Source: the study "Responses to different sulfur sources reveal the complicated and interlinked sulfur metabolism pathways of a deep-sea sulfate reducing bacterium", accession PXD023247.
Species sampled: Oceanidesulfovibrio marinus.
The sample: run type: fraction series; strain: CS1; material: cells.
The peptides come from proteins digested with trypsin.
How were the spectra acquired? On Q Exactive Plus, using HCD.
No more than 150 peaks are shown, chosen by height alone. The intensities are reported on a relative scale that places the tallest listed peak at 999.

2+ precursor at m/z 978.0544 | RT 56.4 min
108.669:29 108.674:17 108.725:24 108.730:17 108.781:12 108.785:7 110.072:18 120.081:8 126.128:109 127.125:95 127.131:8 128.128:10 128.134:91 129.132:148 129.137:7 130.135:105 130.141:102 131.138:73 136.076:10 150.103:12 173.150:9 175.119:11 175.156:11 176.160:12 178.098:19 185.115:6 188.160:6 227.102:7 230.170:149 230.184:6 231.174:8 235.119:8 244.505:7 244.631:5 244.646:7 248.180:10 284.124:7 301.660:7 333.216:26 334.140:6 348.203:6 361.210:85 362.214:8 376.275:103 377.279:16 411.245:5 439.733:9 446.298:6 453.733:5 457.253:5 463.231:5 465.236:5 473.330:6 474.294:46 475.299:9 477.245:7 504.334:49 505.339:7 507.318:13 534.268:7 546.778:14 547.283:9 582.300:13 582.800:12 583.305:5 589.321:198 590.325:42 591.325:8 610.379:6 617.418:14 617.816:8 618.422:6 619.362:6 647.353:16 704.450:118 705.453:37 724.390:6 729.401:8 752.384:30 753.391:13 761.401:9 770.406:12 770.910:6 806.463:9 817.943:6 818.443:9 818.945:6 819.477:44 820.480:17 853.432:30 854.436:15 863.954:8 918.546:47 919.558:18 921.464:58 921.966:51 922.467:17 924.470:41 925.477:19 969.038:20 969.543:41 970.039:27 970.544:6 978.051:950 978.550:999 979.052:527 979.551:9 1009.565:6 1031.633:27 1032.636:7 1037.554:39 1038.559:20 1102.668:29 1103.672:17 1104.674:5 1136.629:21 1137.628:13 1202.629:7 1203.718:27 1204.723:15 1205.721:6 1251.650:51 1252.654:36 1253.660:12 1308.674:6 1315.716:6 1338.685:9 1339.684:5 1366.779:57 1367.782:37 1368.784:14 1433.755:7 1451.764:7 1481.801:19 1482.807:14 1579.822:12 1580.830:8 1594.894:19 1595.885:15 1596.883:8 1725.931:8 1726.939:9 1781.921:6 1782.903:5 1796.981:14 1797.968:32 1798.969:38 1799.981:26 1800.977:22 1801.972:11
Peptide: (tmt)-MLDYTAIVDSLQK(tmt)
Probability: 0.99
Chemical formula: C82[13C]8H149N17[15N]2O26S
Calculated mass: 1954.0851 Da
Error: +4.7 ppm
Backbone bonds with an ion: 12 of 12
Observed mass: 1954.094 Da
Residues the ladder does not order: none
Peak labels: 376.275 is y1, 504.334 is y2, 617.418 is y3, 704.450 is y4, 819.477 is y5, 918.546 is y6, 1031.633 is y7, 1102.668 is y8, 1203.718 is y9, 1366.779 is y10, 1481.801 is y11, 1594.894 is y12, 361.210 is b1, 474.294 is b2, 589.321 is b3, 752.384 is b4, 853.432 is b5, 924.470 is b6, 1037.554 is b7, 1136.629 is b8, 1251.650 is b9, 1338.685 is b10, 1451.764 is b11, 1579.822 is b12, 507.318 is y7-H2O^2+, 1433.755 is b11-H2O, 333.216 is a1, 446.298 is a2, 724.390 is a4, 1009.565 is a7, 969.038 is parent-H2O^2+, 969.543 is parent-NH3^2+, 978.051 is parent^2+, 136.076 is imm(Y), 230.170 is whole tag, 126.128 is reporter ion, 127.125 is reporter ion, 127.131 is reporter ion, 128.128 is reporter ion, 128.134 is reporter ion, 129.132 is reporter ion, 129.137 is reporter ion, 130.135 is reporter ion, 130.141 is reporter ion, 131.138 is reporter ion, 231.174 is whole tag M+1, 362.214 is b1 M+1, 377.279 is y1 M+1, 475.299 is b2 M+1, 505.339 is y2 M+1, 590.325 is b3 M+1, 591.325 is b3 M+2, 618.422 is y3 M+1, 705.453 is y4 M+1, 753.391 is b4 M+1, 820.480 is y5 M+1, 854.436 is b5 M+1, 925.477 is b6 M+1, 970.039 is parent-NH3^2+ M+1, 970.544 is parent-NH3^2+ M+2, 978.550 is parent^2+ M+1, 979.052 is parent^2+ M+2, 979.551 is parent^2+ M+3, 1032.636 is y7 M+1, 1038.559 is b7 M+1, 1103.672 is y8 M+1, 1104.674 is y8 M+2, 1137.628 is b8 M+1, 1204.723 is y9 M+1, 1205.721 is y9 M+2, 1252.654 is b9 M+1, 1253.660 is b9 M+2, 1339.684 is b10 M+1, 1367.782 is y10 M+1, 1368.784 is y10 M+2, 1482.807 is y11 M+1, 1580.830 is b12 M+1, 1595.885 is y12 M+1, 1596.883 is y12 M+2